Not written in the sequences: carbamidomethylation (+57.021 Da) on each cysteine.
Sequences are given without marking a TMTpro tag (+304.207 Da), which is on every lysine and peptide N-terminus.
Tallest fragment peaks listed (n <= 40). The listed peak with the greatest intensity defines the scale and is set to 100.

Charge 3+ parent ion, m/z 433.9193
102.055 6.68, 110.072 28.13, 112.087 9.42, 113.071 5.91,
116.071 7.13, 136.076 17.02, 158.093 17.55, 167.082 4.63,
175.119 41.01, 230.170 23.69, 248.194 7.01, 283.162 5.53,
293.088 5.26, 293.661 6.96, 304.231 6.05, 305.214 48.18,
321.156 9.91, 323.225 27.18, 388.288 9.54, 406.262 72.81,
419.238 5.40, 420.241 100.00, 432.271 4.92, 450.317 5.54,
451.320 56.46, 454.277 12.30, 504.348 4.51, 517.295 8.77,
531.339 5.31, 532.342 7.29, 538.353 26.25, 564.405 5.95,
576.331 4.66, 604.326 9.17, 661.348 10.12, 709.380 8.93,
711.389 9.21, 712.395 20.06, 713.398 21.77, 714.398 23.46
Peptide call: DPSGTSK
How sure: high
PTMs: only the fixed ones; Molecular formula: C43[13C]14H96N10[15N]4O19; Theoretical neutral mass: 1298.7327 Da; Error: +2.6 ppm; Bond coverage: 6 of 6; Observed mass: 1298.736 Da; Stretches of unproven order: none
Ion assignments: 305.214 cleaved tag; 420.241 b1; 451.320 y1; 517.295 b2; 538.353 y2; 576.331 a3; 604.326 b3; 661.348 b4

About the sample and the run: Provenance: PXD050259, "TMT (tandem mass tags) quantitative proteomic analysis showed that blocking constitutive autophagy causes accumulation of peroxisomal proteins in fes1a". Sample: Arabidopsis thaliana. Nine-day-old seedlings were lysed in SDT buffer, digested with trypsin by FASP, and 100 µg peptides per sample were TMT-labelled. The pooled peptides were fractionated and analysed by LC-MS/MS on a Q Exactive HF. Conditions of this sample: material: seedlings; medium: MS solid medium. Cleavage enzyme: trypsin. The mass spectrometer used was Q Exactive HF, with HCD as the fragmentation method.